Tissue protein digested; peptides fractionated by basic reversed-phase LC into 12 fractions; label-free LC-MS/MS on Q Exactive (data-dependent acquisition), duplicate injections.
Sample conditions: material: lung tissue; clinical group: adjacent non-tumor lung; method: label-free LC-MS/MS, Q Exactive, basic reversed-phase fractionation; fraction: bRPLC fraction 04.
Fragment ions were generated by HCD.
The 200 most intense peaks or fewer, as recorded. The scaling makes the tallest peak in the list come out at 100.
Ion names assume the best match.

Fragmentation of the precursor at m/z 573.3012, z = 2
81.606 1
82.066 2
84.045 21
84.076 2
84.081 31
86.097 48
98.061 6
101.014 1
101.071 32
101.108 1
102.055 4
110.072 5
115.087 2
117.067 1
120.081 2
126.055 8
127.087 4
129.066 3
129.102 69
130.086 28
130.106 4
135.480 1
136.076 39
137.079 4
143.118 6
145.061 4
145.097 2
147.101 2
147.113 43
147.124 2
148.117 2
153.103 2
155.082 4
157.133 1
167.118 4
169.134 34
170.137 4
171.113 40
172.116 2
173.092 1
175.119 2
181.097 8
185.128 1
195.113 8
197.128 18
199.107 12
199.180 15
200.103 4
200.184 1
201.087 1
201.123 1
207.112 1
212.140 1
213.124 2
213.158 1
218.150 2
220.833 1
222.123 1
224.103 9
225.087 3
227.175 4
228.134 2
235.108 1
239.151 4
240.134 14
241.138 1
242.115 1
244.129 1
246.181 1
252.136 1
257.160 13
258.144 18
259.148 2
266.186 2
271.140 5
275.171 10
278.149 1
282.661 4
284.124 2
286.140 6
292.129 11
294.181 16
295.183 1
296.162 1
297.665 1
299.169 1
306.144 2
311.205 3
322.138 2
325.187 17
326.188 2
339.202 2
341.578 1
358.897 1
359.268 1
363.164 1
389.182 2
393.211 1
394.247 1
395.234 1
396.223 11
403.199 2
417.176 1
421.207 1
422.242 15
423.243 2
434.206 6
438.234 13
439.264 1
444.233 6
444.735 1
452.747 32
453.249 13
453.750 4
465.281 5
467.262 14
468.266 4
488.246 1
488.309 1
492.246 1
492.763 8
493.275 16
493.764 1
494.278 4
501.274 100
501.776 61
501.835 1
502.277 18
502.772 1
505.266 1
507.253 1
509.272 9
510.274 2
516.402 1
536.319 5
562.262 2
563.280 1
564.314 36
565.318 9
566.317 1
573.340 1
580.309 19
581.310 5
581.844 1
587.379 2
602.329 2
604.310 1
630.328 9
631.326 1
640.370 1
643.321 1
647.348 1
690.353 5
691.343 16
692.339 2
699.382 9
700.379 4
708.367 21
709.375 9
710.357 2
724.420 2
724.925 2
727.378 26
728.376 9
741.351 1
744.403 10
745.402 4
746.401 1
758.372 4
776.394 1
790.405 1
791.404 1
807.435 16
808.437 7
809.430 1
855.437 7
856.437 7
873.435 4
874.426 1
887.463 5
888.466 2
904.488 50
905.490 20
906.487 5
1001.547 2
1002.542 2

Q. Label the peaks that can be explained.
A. 147.113 = y1; 275.171 = y2; 509.272 = y4; 580.309 = y5; 807.435 = y7; 904.488 = y8; 452.747 = y8^2; 1001.547 = y9; 501.274 = y9^2; 145.061 = b1; 242.115 = b2; 438.234 = b4; 708.367 = b7; 129.102 = y1-H2O; 130.086 = y1-NH3; 257.160 = y2-H2O; 258.144 = y2-NH3; 421.207 = y3-NH3; 492.246 = y4-NH3; 563.280 = y5-NH3; 790.405 = y7-NH3; 887.463 = y8-NH3; 444.233 = y8-NH3^2; 492.763 = y9-NH3^2; 224.103 = b2-H2O; 690.353 = b7-H2O; 691.343 = b7-NH3; 117.067 = a1; 271.140 = internal-QAA; 294.181 = internal-PPV; 299.169 = internal-VQA; 306.144 = internal-AAY; 325.187 = internal-PVQ; 363.164 = internal-AYQ; 396.223 = internal-PVQA; 422.242 = internal-PPVQ; 434.206 = internal-QAAY; 467.262 = internal-PVQAA; 493.275 = internal-PPVQA; 564.314 = internal-PPVQAA; 630.328 = internal-PVQAAY; 84.045 = imm. Q-NH3; 84.081 = imm. K-NH3; 101.071 = imm. Q; 101.108 = imm. K; 136.076 = imm. Y; 130.106 = y1-H2O 13C; 137.079 = imm. Y 13C; 148.117 = y1 13C; 259.148 = y2-NH3 13C; 295.183 = internal-PPV 13C; 326.188 = internal-PVQ 13C; 423.243 = internal-PPVQ 13C; 444.735 = y8-NH3^2 13C; 453.249 = y8^2 13C; 453.750 = y8^2 13C2; 468.266 = internal-PVQAA 13C; 494.278 = internal-PPVQA 13C; 501.776 = y9^2 13C; 502.277 = y9^2 13C2; 510.274 = y4 13C; 565.318 = internal-PPVQAA 13C; 566.317 = internal-PPVQAA 13C2; 581.310 = y5 13C; 631.326 = internal-PVQAAY 13C; 709.375 = b7 13C; 791.404 = y7-NH3 13C; 808.437 = y7 13C; 888.466 = y8-NH3 13C; 905.490 = y8 13C; 906.487 = y8 13C2; 1002.542 = y9 13C

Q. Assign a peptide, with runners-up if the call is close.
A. [+43.0058]-TPPVQAAYQK - 99%

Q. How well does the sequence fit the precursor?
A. We calculate m/z 573.3011, so the error is +0.2 ppm.

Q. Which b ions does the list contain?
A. b1, b2, b4 and b7.